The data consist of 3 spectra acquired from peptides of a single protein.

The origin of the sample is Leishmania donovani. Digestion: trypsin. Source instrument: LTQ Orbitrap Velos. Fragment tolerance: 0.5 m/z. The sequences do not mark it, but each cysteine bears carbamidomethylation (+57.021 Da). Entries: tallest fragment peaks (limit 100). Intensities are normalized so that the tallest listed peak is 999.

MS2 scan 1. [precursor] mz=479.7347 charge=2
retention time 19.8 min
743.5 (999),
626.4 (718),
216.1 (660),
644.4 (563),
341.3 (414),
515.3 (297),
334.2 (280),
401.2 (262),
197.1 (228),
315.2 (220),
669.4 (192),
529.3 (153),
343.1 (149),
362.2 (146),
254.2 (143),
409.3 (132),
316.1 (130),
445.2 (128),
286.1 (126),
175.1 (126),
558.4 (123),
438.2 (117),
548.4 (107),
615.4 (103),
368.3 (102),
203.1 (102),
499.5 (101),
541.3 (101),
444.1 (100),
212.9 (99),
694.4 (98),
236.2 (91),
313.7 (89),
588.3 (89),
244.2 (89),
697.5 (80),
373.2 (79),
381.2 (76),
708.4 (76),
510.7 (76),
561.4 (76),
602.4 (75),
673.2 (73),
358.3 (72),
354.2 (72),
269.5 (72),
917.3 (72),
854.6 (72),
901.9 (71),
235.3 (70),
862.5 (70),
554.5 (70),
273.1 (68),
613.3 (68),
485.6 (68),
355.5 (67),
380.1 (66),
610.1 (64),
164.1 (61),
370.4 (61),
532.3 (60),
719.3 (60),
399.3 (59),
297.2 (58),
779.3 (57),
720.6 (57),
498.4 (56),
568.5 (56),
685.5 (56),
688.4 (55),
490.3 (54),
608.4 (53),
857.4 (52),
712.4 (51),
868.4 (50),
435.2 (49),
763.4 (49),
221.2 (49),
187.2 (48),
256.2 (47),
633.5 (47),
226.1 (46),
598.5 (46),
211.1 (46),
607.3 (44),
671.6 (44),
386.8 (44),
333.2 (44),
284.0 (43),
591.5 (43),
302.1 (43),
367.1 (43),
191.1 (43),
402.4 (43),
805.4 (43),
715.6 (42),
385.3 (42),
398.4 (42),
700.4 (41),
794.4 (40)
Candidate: SQVENPER
Confidence in the match: very high
Runners-up: none
Explained peaks:
175.1: y1
401.2: y3
515.3: y4
644.4: y5
743.5: y6
216.1: b2
315.2: b3
558.4: b5
297.2: b3-18
541.3: b5-17
402.4: y3 M+1

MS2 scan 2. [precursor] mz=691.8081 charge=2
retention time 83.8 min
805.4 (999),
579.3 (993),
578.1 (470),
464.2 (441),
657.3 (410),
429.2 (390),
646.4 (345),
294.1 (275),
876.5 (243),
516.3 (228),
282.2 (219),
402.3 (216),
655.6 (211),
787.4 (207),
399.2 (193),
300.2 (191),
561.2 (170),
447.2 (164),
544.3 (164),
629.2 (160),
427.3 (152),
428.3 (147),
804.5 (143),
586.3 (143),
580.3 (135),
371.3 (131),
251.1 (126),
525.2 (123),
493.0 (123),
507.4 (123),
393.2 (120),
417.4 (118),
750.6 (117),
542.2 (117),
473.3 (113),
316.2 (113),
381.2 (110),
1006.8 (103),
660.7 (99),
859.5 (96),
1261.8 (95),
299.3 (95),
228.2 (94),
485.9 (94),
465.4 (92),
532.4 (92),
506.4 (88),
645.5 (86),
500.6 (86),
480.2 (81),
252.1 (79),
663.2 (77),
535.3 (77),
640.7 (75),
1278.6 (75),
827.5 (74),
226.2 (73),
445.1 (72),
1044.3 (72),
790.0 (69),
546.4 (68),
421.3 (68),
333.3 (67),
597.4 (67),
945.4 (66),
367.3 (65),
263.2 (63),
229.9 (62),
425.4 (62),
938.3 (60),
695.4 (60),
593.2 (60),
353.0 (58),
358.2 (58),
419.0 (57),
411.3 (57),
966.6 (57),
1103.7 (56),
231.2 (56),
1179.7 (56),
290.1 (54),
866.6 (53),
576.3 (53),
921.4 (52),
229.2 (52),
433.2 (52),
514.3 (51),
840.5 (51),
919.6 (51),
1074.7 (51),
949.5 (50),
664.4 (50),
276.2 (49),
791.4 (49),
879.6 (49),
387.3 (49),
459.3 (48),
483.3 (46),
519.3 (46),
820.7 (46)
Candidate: DYNNAIIDCER
Confidence in the match: very high
Runners-up: none
Explained peaks:
464.2: y3
579.3: y4
805.4: y6
876.5: y7
393.2: b3
578.1: b5
804.5: b7
919.6: b8
447.2: y3-17
251.1: a2
561.2: b5-17 or y4-18
787.4: b7-17 or y6-18
465.4: y3 M+1
580.3: y4 M+1

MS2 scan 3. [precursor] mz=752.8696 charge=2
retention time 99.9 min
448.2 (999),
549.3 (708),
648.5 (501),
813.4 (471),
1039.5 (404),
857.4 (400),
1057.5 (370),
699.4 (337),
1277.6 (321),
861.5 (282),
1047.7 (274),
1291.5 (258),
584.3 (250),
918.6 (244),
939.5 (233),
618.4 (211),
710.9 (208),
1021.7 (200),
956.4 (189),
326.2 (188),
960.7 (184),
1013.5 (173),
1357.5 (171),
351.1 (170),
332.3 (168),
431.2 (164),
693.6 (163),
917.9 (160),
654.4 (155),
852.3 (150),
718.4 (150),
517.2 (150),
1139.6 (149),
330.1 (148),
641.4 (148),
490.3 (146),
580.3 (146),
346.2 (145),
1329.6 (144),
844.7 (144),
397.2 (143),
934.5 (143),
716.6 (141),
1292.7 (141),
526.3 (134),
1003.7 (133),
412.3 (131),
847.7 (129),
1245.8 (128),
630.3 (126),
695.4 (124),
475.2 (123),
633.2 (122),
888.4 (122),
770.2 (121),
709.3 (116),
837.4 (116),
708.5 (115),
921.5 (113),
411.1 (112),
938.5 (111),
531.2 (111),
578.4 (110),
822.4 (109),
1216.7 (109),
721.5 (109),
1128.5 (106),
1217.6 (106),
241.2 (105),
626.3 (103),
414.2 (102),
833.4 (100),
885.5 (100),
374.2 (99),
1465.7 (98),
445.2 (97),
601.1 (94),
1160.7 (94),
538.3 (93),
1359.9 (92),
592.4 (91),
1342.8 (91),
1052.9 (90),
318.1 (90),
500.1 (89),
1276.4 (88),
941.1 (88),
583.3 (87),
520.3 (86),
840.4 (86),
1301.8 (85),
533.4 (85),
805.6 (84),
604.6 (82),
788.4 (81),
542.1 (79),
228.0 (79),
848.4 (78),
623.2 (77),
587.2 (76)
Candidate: NVDEEGNVVTPFGK
Confidence in the match: very high
Runners-up: none
Explained peaks:
351.1: y3
448.2: y4
549.3: y5
648.5: y6
861.5: y8
918.6: y9
1047.7: y10
1291.5: y12
587.2: b5
857.4: b8
956.4: b9
1057.5: b10
1301.8: b12
626.3: b6-18
840.4: b8-17
938.5: b9-18
939.5: b9-17
1039.5: b10-18
431.2: y4-17 or y8^2

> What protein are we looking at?
Small glutamine-rich tetratricopeptide repeat protein, putative (CGC20_6465, A0A3S7X3N8).

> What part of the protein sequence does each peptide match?
SQVENPER (26-33), DYNNAIIDCER (180-190), NVDEEGNVVTPFGK (332-345).

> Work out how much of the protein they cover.
Residue count: 33 covered of 408 total (8%).